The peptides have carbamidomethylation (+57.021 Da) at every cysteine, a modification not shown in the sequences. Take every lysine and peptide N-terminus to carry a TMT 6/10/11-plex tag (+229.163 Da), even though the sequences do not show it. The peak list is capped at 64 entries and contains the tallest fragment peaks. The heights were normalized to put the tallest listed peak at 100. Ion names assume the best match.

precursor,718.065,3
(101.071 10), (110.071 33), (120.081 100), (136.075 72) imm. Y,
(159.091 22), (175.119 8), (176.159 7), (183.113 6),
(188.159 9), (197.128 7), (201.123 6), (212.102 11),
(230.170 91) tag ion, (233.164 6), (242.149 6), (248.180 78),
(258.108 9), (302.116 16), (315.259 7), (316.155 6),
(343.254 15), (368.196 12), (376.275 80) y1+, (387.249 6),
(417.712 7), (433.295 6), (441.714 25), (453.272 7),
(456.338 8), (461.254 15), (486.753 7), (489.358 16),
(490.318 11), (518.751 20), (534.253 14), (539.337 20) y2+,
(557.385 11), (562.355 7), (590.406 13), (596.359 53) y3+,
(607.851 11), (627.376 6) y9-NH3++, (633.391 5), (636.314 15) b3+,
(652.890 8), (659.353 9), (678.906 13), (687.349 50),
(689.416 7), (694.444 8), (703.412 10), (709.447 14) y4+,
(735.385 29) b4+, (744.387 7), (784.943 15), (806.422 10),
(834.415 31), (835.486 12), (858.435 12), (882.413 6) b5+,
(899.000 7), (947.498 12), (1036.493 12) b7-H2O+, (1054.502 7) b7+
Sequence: YNEVM[Oxidation]ATYLLLGYK (very strong)
Modified residues: oxidation on M5 | Calculated monoisotopic mass: 2151.1692 Da | Share of listed intensity explained: 34% | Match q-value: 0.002 | Taxon: Mus musculus | Precursor neutral mass: 2151.173 Da

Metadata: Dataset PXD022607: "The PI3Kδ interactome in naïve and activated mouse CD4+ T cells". In terms of species, the sample is from Mus musculus. Experimental condition: material: CD4+ T cell blasts; extract: streptavidin affinity purification; mixed: p110δ-AviTag vs control pull-down, unstimulated vs TCR-stimulated. The digestion used trypsin. Which instrument and fragmentation? Q Exactive Plus and HCD.